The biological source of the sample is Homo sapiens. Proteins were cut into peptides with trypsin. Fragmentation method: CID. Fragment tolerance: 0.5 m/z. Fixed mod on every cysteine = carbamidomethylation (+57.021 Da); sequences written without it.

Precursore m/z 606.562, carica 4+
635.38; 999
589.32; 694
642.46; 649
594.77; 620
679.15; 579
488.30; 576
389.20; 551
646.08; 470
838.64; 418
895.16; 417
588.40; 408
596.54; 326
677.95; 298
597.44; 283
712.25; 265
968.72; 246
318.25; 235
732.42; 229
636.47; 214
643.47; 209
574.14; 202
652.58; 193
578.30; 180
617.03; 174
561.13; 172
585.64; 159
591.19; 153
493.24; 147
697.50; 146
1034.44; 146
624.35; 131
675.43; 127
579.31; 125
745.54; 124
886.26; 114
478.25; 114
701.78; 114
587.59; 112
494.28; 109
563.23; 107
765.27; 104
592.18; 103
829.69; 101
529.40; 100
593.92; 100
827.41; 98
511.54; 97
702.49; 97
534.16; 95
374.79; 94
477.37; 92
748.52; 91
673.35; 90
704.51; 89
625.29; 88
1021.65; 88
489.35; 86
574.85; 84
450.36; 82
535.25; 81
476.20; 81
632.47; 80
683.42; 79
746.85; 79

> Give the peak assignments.
y3 +VDR: 389.20
y4 +V: 488.30
y5 +F: 635.38
y6 +I: 748.52
y9 +SGE: 1021.65
y11++ +AV: 596.54
y12++ +Y: 677.95
b5: 529.40
b6 +L: 642.46
b8 +GQ: 827.41
b11++ +NQY: 617.03
b12++ +A: 652.58
b13++ +V: 701.78
b14++ +S: 745.54
b16++ +GE: 838.64
b17++ +I: 895.16
b18++ +F: 968.72
b6-H2O: 624.35
y4 M+1: 489.35
y5 M+1: 636.47
b6 M+1: 643.47

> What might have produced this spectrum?
- GTIQELGQNQYAVSGEIFVVDR | 99%

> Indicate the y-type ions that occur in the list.
y3, y4, y5, y6, y9, y11 and y12.